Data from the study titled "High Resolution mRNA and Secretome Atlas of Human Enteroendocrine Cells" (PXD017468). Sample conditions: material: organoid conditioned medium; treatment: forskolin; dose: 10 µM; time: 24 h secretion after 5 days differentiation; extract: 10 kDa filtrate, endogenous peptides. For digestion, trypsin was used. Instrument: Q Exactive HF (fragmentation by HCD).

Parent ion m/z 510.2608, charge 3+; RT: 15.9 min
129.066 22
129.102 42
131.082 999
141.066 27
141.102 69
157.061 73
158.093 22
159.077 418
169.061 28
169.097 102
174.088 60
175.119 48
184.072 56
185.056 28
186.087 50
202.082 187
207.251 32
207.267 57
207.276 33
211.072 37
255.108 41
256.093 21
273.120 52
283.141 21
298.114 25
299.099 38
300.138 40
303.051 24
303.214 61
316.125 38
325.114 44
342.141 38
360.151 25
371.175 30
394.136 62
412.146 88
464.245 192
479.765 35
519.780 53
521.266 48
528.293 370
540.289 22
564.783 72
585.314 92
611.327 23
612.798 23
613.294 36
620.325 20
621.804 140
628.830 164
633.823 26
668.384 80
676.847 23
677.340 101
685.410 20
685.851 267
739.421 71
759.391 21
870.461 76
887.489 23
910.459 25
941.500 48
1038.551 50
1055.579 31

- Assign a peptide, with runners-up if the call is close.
  1. SANSNPAMAPRERK - confident, 99%

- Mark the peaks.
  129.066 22 n/a
129.102 42 y1-H2O
131.082 999 a2
141.066 27 b2-H2O
141.102 69 int PA-CO
157.061 73 n/a
158.093 22 int AN-CO
159.077 418 b2
169.061 28 n/a
169.097 102 int PA
174.088 60 int NS-CO
175.119 48 n/a
184.072 56 int NS-H2O
185.056 28 n/a
186.087 50 int AN
202.082 187 int NS
207.251 32 n/a
207.267 57 n/a
207.276 33 n/a
211.072 37 n/a
255.108 41 b3-H2O
256.093 21 b3-NH3
273.120 52 b3
283.141 21 int NPA
298.114 25 int NSN-H2O
299.099 38 n/a
300.138 40 int PAM
303.051 24 n/a
303.214 61 y2
316.125 38 int NSN
325.114 44 n/a
342.141 38 b4-H2O
360.151 25 b4
371.175 30 int PAMA
394.136 62 n/a
412.146 88 n/a
464.245 192 n/a
479.765 35 y8^2
519.780 53 y9-NH3^2
521.266 48 n/a
528.293 370 y9^2
540.289 22 n/a
564.783 72 n/a
585.314 92 y10^2
611.327 23 n/a
612.798 23 n/a
613.294 36 n/a
620.325 20 n/a
621.804 140 n/a
628.830 164 y11^2
633.823 26 n/a
668.384 80 y5-NH3
676.847 23 y12-H2O^2
677.340 101 y12-NH3^2
685.410 20 y5
685.851 267 y12^2
739.421 71 y6-NH3
759.391 21 n/a
870.461 76 y7-NH3
887.489 23 y7
910.459 25 n/a
941.500 48 y8-NH3
1038.551 50 y9-NH3
1055.579 31 y9

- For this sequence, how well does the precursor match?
  By calculation the m/z is 510.2598, which means an error of +1.9 ppm.

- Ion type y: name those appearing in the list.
  y2, y5, y7, y8, y9, y10, y11 and y12.

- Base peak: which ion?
  For m/z 131.082, the assignment is a2: the first 2 residues (SA), charge 1+, minus CO.

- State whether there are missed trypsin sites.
  Total missed: 2 (after R11 and R13).